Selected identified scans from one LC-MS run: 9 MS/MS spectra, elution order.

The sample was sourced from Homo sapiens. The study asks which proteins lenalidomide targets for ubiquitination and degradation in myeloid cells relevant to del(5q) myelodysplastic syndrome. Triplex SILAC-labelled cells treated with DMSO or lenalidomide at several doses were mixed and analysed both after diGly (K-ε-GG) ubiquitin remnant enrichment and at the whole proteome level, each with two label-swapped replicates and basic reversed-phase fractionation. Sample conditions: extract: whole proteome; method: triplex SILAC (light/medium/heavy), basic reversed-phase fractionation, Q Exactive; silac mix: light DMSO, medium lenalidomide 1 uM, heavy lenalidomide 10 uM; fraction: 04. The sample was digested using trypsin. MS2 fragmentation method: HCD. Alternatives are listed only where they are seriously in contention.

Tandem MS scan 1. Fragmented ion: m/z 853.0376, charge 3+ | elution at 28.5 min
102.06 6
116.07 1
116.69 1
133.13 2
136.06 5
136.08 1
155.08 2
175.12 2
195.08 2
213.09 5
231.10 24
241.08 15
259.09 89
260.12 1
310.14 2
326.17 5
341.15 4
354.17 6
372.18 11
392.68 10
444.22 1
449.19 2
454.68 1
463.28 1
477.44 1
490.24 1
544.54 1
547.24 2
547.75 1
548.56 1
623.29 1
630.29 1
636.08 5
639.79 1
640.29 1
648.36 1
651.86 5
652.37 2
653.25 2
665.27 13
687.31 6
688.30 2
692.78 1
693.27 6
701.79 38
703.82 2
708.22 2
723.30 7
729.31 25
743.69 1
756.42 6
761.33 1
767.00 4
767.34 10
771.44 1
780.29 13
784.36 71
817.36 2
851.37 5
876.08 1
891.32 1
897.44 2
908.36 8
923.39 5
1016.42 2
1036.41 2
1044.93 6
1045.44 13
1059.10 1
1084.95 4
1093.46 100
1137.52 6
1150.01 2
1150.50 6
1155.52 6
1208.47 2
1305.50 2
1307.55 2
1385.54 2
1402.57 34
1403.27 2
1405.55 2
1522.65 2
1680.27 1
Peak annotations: 175.12 [y1 +R]; 449.19 [y3 +C[+57.0215]N]; 665.27 [y5 +SE]; 780.29 [y6 +D]; 908.36 [y7 +Q]; 454.68 [y7^2]; 1036.41 [y8 +Q]; 1208.47 [y10 +DG]; 1305.50 [y11 +P]; 653.25 [y11^2]; 1402.57 [y12 +P]; 701.79 [y12^2]; 923.39 [y16^2]; 1016.42 [y18^2 +GE]; 1044.93 [y19^2 +G]; 1093.46 [y20^2 +P]; 729.31 [y20^3]; 1150.01 [y21^2 +I]; 767.00 [y21^3]; 259.09 [b2 +EE]; 372.18 [b3 +I]; 1155.52 [b11]; 891.32 [y7-17]; 1385.54 [y12-17]; 692.78 [y12-18^2]; 693.27 [y12-17^2]; 1084.95 [y20-17^2]; 241.08 [b2-18]; 354.17 [b3-18]; 1137.52 [b11-18]; 102.06 [a1]; 231.10 [a2]; 155.08 [int(PG)]; 213.09 [int(DP)]; 310.14 [int(DPP)]; 341.15 [int(PGGE)]; 444.22 [int(ARTD)]; 767.34 [y21^3 13C]
Plausible peptides:
1. EEIPGGEARTDPPDGQQDSEC[+57.0215]NR: high
Mass error: +5.0 ppm

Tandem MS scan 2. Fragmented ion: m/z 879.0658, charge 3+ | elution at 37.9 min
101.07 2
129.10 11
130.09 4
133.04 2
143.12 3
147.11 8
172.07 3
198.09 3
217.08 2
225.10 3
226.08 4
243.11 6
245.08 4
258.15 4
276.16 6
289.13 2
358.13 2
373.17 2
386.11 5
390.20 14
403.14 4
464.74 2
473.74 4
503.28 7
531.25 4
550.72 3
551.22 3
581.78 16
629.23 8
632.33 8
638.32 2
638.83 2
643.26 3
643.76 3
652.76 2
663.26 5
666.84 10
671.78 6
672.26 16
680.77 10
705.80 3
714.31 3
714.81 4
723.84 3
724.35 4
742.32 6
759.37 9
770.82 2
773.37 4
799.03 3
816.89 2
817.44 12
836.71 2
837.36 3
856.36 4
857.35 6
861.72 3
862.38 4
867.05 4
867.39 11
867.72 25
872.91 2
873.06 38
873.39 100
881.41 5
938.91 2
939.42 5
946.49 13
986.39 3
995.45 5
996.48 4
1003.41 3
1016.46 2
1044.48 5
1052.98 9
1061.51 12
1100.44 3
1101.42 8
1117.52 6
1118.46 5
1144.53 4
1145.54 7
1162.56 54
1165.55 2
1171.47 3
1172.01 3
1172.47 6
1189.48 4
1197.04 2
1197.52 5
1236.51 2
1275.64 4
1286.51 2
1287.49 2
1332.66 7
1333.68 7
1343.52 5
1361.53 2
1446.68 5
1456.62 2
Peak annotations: 147.11 [y1 +K]; 276.16 [y2 +E]; 390.20 [y3 +N]; 503.28 [y4 +I]; 632.33 [y5 +E]; 817.44 [y7 +GK]; 946.49 [y8 +E]; 473.74 [y8^2]; 1061.51 [y9 +D]; 1162.56 [y10 +T]; 581.78 [y10^2]; 1275.64 [y11 +I]; 638.32 [y11^2]; 1332.66 [y12 +G]; 666.84 [y12^2]; 1446.68 [y13 +N]; 759.37 [y14^2 +A]; 816.89 [y15^2 +D]; 881.41 [y16^2 +E]; 938.91 [y17^2 +D]; 995.45 [y18^2 +L]; 1052.98 [y19^2 +D]; 1197.04 [y21^2 +C[+57.0215]K]; 243.11 [b2 +QN]; 403.14 [b3 +C[+57.0215]]; 1003.41 [b8]; 1118.46 [b9 +D]; 1189.48 [b10 +A]; 680.77 [b12^2 +NG]; 129.10 [y1-18]; 130.09 [y1-17]; 258.15 [y2-18]; 373.17 [y3-17]; 464.74 [y8-18^2]; 1044.48 [y9-17]; 1144.53 [y10-18]; 1145.54 [y10-17]; 872.91 [y16-17^2]; 225.10 [b2-18]; 226.08 [b2-17]; 386.11 [b3-17]; 629.23 [b5-17]; 742.32 [b6-17]; 856.36 [b7-18]; 857.35 [b7-17]; 986.39 [b8-17]; 1100.44 [b9-18]; 1101.42 [b9-17]; 550.72 [b9-18^2]; 551.22 [b9-17^2]; 1171.47 [b10-18]; 1286.51 [b11-17]; 643.26 [b11-18^2]; 643.76 [b11-17^2]; 1343.52 [b12-17]; 671.78 [b12-18^2]; 672.26 [b12-17^2]; 1456.62 [b13-17]; 1172.01 [b21-17^2]; 1236.51 [b22-17^2]; 101.07 [a1]; 873.06 [parent-18^3]; 873.39 [parent-17^3]; 172.07 [int(NG)]; 217.08 [int(TD)]; 245.08 [int(DE)]; 289.13 [int(C[+57.0215]K)]; 358.13 [int(DANG)]; 133.04 [immonium C(cam)]; 638.83 [y11^2 13C]
Plausible peptides:
1. QNC[+57.0215]KDLDEDANGITDEGKEINEK: high
Mass error: +1.5 ppm

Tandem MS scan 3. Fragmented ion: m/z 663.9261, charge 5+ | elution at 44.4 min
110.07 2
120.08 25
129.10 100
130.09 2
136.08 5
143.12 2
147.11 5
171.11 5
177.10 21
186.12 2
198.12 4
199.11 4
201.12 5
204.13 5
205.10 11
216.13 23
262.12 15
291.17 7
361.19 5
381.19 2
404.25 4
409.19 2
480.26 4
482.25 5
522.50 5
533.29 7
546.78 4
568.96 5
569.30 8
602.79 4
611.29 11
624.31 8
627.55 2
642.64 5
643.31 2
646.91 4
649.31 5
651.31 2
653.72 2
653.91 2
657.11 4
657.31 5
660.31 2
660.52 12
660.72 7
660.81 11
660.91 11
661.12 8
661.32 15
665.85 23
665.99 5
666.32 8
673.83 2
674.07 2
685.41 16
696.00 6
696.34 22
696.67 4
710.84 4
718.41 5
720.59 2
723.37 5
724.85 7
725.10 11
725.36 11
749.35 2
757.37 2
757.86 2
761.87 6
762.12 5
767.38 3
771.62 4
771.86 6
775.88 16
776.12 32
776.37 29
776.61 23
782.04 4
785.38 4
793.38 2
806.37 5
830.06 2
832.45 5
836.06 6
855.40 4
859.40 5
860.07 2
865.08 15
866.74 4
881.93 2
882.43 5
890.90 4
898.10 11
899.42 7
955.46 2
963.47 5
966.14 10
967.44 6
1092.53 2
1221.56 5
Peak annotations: 147.11 [y1 +K]; 204.13 [y2 +G]; 291.17 [y3 +S]; 404.25 [y4 +I]; 533.29 [y5 +E]; 718.41 [y7 +GK]; 832.45 [y8 +N]; 482.25 [y9^2 +M]; 1092.53 [y10 +E]; 546.78 [y10^2]; 1221.56 [y11 +E]; 611.29 [y11^2]; 696.34 [y13^2 +AV]; 568.96 [y16^3 +ANK]; 696.00 [y19^3 +HED]; 836.06 [y22^3 +YEK]; 865.08 [y23^3 +S]; 898.10 [y24^3 +V]; 966.14 [y26^3 +GF]; 216.13 [b2 +SK]; 624.31 [b6]; 723.37 [b7 +V]; 806.37 [b14^2]; 665.99 [b18^3]; 866.74 [b23^3]; 129.10 [y1-18]; 130.09 [y1-17]; 186.12 [y2-18]; 602.79 [y11-17^2]; 198.12 [b2-18]; 199.11 [b2-17]; 793.38 [b8-17]; 955.46 [b9-18]; 660.31 [parent-18^5]; 660.52 [parent-17^5]; 262.12 [int(GFG)]; 409.19 [int(GFGF)]; 110.07 [immonium H]; 120.08 [immonium F]; 136.08 [immonium Y]; 569.30 [y16^3 13C]; 666.32 [b18^3 13C]
Plausible peptides:
1. SKGFGFVSYEKHEDANKAVEEMNGKEISGK: high
Mass error: +1.9 ppm

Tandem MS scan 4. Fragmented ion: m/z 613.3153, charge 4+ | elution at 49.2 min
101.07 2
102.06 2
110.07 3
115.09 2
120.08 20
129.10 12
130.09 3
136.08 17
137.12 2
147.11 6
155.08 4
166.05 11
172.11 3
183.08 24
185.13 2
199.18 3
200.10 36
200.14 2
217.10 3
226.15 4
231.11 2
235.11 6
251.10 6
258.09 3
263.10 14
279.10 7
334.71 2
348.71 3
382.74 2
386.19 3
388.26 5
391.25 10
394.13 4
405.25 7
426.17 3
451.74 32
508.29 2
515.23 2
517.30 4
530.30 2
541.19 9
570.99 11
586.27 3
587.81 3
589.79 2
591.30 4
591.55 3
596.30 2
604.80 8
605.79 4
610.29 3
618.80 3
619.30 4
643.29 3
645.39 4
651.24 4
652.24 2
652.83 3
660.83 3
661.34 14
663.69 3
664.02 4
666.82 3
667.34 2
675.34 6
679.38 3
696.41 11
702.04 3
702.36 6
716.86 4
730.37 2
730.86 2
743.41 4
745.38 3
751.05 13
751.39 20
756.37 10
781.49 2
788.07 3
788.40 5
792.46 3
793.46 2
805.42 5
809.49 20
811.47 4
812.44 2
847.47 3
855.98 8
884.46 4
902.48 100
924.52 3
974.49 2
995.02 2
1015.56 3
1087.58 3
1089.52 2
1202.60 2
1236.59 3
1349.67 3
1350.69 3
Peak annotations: 147.11 [y1 +K]; 388.26 [y4 +AGL]; 517.30 [y5 +E]; 645.39 [y6 +K]; 805.42 [y7 +C[+57.0215]]; 902.48 [y8 +P]; 451.74 [y8^2]; 1015.56 [y9 +I]; 508.29 [y9^2]; 743.41 [y13^2]; 855.98 [y15^2 +PK]; 570.99 [y15^3]; 995.02 [y17^2 +YD]; 663.69 [y17^3]; 702.04 [y18^3 +D]; 751.05 [y19^3 +F]; 200.10 [b2 +AQ]; 129.10 [y1-18]; 130.09 [y1-17]; 788.40 [y7-17]; 884.46 [y8-18]; 847.47 [y15-17^2]; 183.08 [b2-17]; 172.11 [a2]; 226.15 [int(PK)]; 235.11 [int(FD-28)]; 251.10 [int(DY-28)]; 258.09 [int(PC[+57.0215])]; 263.10 [int(FD)]; 279.10 [int(DY)]; 386.19 [int(PC[+57.0215]K)]; 394.13 [int(DYD)]; 426.17 [int(FDY)]; 515.23 [int(PC[+57.0215]KE)]; 541.19 [int(FDYD)]; 586.27 [int(PC[+57.0215]KEA)]; 643.29 [int(PC[+57.0215]KEAG)]; 696.41 [int(PKKDNL)]; 101.07 [immonium Q]; 102.06 [immonium E]; 120.08 [immonium F]; 136.08 [immonium Y]; 664.02 [y17^3 13C]; 751.39 [y19^3 13C]
Plausible peptides:
1. AQFDYDPKKDNLIPC[+57.0215]KEAGLK: high
Mass error: +0.4 ppm

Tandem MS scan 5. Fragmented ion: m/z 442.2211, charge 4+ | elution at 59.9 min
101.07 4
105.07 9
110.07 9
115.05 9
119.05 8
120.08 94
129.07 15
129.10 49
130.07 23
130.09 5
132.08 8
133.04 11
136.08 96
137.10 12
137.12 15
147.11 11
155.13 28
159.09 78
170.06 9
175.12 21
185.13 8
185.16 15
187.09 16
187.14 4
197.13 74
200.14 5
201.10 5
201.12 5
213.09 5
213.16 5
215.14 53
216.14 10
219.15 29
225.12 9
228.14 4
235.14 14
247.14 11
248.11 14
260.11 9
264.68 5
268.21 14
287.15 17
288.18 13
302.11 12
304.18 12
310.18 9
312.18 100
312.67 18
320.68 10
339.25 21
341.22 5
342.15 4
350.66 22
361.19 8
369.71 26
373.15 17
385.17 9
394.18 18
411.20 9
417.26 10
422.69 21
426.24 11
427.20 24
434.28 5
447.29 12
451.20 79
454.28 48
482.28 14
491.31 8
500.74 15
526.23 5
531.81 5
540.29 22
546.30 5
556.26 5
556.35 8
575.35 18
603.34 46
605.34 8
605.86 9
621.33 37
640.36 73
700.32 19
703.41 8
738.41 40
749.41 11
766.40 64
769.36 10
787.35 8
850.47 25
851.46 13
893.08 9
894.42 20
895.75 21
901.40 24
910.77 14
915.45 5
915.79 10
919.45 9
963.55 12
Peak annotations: 175.12 [y1 +R]; 312.18 [y2 +H]; 427.20 [y3 +D]; 540.29 [y4 +L]; 700.32 [y5 +C[+57.0215]]; 350.66 [y5^2]; 787.35 [y6 +S]; 394.18 [y6^2]; 422.69 [y7^2 +G]; 901.40 [y8 +G]; 451.20 [y8^2]; 500.74 [y9^2 +V]; 304.18 [b2 +FR]; 417.26 [b3 +L]; 603.34 [b4 +W]; 766.40 [b5 +Y]; 342.15 [y5-17^2]; 385.17 [y6-18^2]; 287.15 [b2-17]; 575.35 [a4]; 738.41 [a5]; 115.05 [int(GG)]; 110.07 [immonium H]; 120.08 [immonium F]; 133.04 [immonium C(cam)]; 136.08 [immonium Y]; 159.09 [immonium W]
Plausible peptides:
1. FRLWYVGGSC[+57.0215]LDHR: high
Mass error: +2.0 ppm

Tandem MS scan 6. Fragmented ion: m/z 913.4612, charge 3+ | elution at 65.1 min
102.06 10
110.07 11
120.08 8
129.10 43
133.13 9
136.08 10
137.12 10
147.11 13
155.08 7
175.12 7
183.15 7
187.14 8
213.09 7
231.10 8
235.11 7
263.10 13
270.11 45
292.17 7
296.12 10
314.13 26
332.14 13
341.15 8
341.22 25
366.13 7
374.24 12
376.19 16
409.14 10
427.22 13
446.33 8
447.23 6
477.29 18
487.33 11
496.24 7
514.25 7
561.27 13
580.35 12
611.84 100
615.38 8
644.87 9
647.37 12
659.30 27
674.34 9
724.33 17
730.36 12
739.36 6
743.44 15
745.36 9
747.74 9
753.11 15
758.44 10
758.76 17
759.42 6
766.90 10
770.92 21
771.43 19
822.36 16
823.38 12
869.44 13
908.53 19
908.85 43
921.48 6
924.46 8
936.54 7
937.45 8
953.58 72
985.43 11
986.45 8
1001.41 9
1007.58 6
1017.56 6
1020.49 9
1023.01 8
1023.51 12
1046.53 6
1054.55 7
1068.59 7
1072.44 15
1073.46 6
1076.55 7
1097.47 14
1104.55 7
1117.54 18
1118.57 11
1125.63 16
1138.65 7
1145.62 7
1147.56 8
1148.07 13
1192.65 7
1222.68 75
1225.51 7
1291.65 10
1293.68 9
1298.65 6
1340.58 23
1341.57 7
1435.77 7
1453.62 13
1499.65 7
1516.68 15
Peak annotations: 147.11 [y1 +K]; 374.24 [y3 +NL]; 487.33 [y4 +L]; 615.38 [y5 +Q]; 743.44 [y6 +Q]; 953.58 [y8 +PI]; 477.29 [y8^2]; 1125.63 [y10 +GD]; 1222.68 [y11 +P]; 611.84 [y11^2]; 647.37 [y12^2 +A]; 1147.56 [y20^2]; 231.10 [b2 +ET]; 332.14 [b3 +T]; 1516.68 [b13]; 129.10 [y1-18]; 213.09 [b2-18]; 314.13 [b3-18]; 427.22 [b4-18]; 514.25 [b5-18]; 1499.65 [b13-17]; 102.06 [a1]; 270.11 [int(PGD)]; 341.15 [int(APGD)]; 341.22 [int(LNL)]; 580.35 [int(PIQQL)]; 136.08 [immonium Y]; 1148.07 [y20^2 13C]
Plausible peptides:
1. ETTLSYYKSQDEAPGDPIQQLNLK: high
Mass error: +6.2 ppm

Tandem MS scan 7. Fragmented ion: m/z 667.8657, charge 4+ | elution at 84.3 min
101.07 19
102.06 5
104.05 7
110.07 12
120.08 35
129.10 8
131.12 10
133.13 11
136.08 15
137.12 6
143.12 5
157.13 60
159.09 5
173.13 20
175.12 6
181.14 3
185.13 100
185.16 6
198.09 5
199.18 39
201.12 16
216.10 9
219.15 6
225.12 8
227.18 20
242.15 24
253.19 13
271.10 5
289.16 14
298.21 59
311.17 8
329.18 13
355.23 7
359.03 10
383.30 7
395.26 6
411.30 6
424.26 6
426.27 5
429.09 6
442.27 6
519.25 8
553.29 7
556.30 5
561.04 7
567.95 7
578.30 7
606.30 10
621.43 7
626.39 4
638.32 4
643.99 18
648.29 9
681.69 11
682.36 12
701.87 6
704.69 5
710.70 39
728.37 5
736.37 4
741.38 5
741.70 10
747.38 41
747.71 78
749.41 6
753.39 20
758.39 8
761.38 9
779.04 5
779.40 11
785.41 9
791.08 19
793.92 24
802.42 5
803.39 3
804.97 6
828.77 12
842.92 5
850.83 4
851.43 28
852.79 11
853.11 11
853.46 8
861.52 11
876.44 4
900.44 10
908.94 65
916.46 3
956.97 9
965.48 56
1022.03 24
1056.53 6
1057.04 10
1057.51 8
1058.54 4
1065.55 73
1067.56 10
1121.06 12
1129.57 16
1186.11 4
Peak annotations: 175.12 [y1 +R]; 289.16 [y2 +N]; 519.25 [y4 +TE]; 648.29 [y5 +E]; 761.38 [y6 +L]; 758.39 [y12^2]; 793.92 [y13^2 +A]; 851.43 [y14^2 +D]; 567.95 [y14^3]; 908.94 [y15^2 +D]; 606.30 [y15^3]; 965.48 [y16^2 +L]; 643.99 [y16^3]; 1022.03 [y17^2 +L]; 681.69 [y17^3]; 1065.55 [y18^2 +S]; 710.70 [y18^3]; 1129.57 [y19^2 +Q]; 753.39 [y19^3]; 1186.11 [y20^2 +L]; 791.08 [y20^3]; 828.77 [y21^3 +L]; 185.13 [b2 +IA]; 298.21 [b3 +L]; 411.30 [b4 +L]; 626.39 [b6 +QS]; 785.41 [y13-17^2]; 842.92 [y14-17^2]; 900.44 [y15-17^2]; 956.97 [y16-17^2]; 1056.53 [y18-18^2]; 1057.04 [y18-17^2]; 1121.06 [y19-17^2]; 157.13 [a2]; 383.30 [a4]; 173.13 [int(SL-28)]; 198.09 [int(QS-18)]; 199.18 [int(LL-28)]; 201.12 [int(SL)]; 216.10 [int(QS)]; 227.18 [int(LL)]; 242.15 [int(LQ)]; 311.17 [int(LQS-18)]; 329.18 [int(LQS)]; 355.23 [int(LLQ)]; 426.27 [int(ALLQ)]; 442.27 [int(LLQS)]; 101.07 [immonium Q]; 102.06 [immonium E]
Plausible peptides:
1. IALLQSLLDDANLRKNELETENR: high
Mass error: +5.4 ppm

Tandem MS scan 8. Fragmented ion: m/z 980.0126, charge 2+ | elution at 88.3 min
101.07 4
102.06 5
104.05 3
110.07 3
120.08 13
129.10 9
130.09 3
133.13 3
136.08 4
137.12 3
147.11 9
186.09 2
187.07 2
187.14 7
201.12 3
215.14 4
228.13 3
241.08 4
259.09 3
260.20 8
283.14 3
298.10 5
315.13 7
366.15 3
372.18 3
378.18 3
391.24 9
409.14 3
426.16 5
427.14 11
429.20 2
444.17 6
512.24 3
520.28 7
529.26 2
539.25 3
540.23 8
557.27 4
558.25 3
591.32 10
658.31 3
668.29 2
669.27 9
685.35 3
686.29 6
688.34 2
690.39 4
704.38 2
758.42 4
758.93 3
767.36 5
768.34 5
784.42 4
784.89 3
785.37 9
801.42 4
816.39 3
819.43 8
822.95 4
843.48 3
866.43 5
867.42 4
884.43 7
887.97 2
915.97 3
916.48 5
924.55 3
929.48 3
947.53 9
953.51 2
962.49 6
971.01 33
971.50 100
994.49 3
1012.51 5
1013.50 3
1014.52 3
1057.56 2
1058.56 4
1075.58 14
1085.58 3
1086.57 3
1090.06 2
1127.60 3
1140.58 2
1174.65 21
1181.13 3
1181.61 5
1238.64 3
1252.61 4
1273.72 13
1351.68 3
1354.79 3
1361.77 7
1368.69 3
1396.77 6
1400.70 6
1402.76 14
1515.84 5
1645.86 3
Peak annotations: 147.11 [y1 +K]; 260.20 [y2 +L]; 391.24 [y3 +M]; 520.28 [y4 +E]; 591.32 [y5 +A]; 690.39 [y6 +V]; 819.43 [y7 +E]; 947.53 [y8 +K]; 1075.58 [y9 +Q]; 1174.65 [y10 +V]; 1273.72 [y11 +V]; 1402.76 [y12 +E]; 1515.84 [y13 +L]; 758.42 [y13^2]; 822.95 [y14^2 +E]; 915.97 [y16^2 +GE]; 186.09 [b2 +QG]; 315.13 [b3 +E]; 444.17 [b4 +E]; 557.27 [b5 +L]; 686.29 [b6 +E]; 785.37 [b7 +V]; 884.43 [b8 +V]; 1012.51 [b9 +Q]; 1140.58 [b10 +K]; 1368.69 [b12 +EV]; 784.89 [b14^2 +AE]; 129.10 [y1-18]; 130.09 [y1-17]; 801.42 [y7-18]; 1057.56 [y9-18]; 1058.56 [y9-17]; 298.10 [b3-17]; 426.16 [b4-18]; 427.14 [b4-17]; 539.25 [b5-18]; 540.23 [b5-17]; 668.29 [b6-18]; 669.27 [b6-17]; 767.36 [b7-18]; 768.34 [b7-17]; 866.43 [b8-18]; 867.42 [b8-17]; 994.49 [b9-18]; 1252.61 [b11-17]; 1351.68 [b12-17]; 101.07 [a1]; 529.26 [a5]; 658.31 [a6]; 971.01 [parent-18^2]; 971.50 [parent-17^2]; 187.07 [int(GE)]; 228.13 [int(VQ)]; 241.08 [int(EE-18)]; 259.09 [int(EE)]; 372.18 [int(EEL)]; 429.20 [int(GEEL)]; 102.06 [immonium E]; 104.05 [immonium M]; 916.48 [y16^2 13C]
Plausible peptides:
1. QGEELEVVQKEVAEMLK: high
Mass error: +3.9 ppm

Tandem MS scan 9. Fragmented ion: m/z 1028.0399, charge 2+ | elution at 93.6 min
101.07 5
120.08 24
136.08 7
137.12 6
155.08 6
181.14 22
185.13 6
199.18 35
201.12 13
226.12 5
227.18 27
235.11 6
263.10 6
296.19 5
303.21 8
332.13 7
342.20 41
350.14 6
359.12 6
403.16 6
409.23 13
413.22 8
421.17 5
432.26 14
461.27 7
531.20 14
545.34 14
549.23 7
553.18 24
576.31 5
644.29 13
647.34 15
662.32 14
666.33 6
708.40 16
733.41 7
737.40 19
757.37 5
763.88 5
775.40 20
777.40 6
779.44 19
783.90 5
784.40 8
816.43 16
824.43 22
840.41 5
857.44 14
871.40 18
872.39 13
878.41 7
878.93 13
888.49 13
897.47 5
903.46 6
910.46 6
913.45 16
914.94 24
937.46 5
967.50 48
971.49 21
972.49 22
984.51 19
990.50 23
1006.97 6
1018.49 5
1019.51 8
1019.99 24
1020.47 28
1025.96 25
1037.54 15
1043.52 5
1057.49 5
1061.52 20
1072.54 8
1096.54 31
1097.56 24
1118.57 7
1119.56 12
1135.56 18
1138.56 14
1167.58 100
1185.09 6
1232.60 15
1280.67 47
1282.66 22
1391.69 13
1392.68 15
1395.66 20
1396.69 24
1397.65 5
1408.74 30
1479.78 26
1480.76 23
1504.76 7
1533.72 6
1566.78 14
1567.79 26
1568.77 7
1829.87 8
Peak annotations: 303.21 [y2 +RK]; 432.26 [y3 +E]; 545.34 [y4 +I]; 708.40 [y5 +Y]; 779.44 [y6 +A]; 967.50 [y8 +GM]; 1096.54 [y9 +E]; 1167.58 [y10 +A]; 1280.67 [y11 +I]; 1408.74 [y12 +Q]; 1479.78 [y13 +A]; 1566.78 [y14 +S]; 783.90 [y14^2]; 857.44 [y15^2 +F]; 914.94 [y16^2 +D]; 971.49 [y17^2 +I]; 227.18 [b2 +LI]; 342.20 [b3 +D]; 576.31 [b5 +FS]; 647.34 [b6 +A]; 775.40 [b7 +Q]; 888.49 [b8 +I]; 1391.69 [y12-17]; 199.18 [a2]; 1019.51 [parent-17^2]; 185.13 [int(IA)]; 235.11 [int(FS)]; 263.10 [int(DF)]; 332.13 [int(DFS-18)]; 350.14 [int(DFS)]; 421.17 [int(DFSA)]; 101.07 [immonium Q]; 120.08 [immonium F]; 136.08 [immonium Y]; 784.40 [y14^2 13C]; 1567.79 [y14 13C]
Plausible peptides:
1. LIDFSAQIAEGMAYIERK: fairly high
Mass error: +7.1 ppm